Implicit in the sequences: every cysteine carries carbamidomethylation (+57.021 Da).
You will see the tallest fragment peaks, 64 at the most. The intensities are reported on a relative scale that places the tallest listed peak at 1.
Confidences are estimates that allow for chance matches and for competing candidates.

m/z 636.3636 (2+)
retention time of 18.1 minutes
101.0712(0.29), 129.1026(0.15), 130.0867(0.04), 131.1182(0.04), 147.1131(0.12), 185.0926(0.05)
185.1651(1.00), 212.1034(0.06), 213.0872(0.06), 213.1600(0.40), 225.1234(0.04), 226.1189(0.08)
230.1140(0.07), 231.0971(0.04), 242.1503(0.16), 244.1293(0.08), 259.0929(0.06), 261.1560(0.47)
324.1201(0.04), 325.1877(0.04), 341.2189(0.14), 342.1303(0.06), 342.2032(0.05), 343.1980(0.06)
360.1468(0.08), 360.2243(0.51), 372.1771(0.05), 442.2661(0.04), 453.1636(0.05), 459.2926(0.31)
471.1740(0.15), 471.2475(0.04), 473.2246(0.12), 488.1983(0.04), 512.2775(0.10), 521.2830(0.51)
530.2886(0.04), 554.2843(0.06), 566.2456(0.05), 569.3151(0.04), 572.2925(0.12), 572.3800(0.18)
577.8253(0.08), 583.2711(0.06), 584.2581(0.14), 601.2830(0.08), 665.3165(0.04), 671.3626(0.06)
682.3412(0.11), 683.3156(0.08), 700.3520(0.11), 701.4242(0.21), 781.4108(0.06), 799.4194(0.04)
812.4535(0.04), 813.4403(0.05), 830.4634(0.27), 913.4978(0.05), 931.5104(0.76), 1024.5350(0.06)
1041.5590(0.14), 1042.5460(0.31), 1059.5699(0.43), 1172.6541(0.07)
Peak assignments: y1 +K (147.11), y2 +N (261.16), y3 +V (360.22), y4 +V (459.29), y5 +L (572.38), y6 +E (701.42), y7 +E (830.46), y8 +T (931.51), y9 +Q (1059.57), y9^2 (530.29), y10 +L (1172.65), b2 +VL (213.16), b3 +Q (341.22), b4 +T (442.27), b6 +EE (700.35), b7 +L (813.44), y1-18 (129.10), y1-17 (130.09), y2-17 (244.13), y3-17 (343.20), y7-18 (812.45), y8-18 (913.50), y9-18 (1041.56), y9-17 (1042.55), y9-18^2 (521.28), y10-18^2 (577.83), b5-17 (554.28), b6-18 (682.34), a2 (185.17), internal QT-18 (212.10), internal TE-18 (213.09), internal QT (230.11), internal TE (231.10), internal LQ (242.15), internal EE (259.09), internal ELV (342.20), internal EEL (372.18), internal EELV (471.25), internal TEEL (473.22), internal QTEE (488.20), imm(Q) (101.07)
First choice: VLQTEELVVNK, almost certain, 99%
Modified residues: none | Formula: C56H98N14O19 | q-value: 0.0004 | Protein's organism: Homo sapiens | Specificity: one end was not made by the enzyme | Residues whose order the peaks leave open: none

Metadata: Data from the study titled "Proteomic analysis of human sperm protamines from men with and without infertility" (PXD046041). Species sampled: Homo sapiens. Experimental condition: material: sperm; extract: acid-extracted protamines, gel bands of protamine 1 and 2. Enzymatic digestion was performed using trypsin. Instrument of acquisition: Orbitrap Fusion Lumos.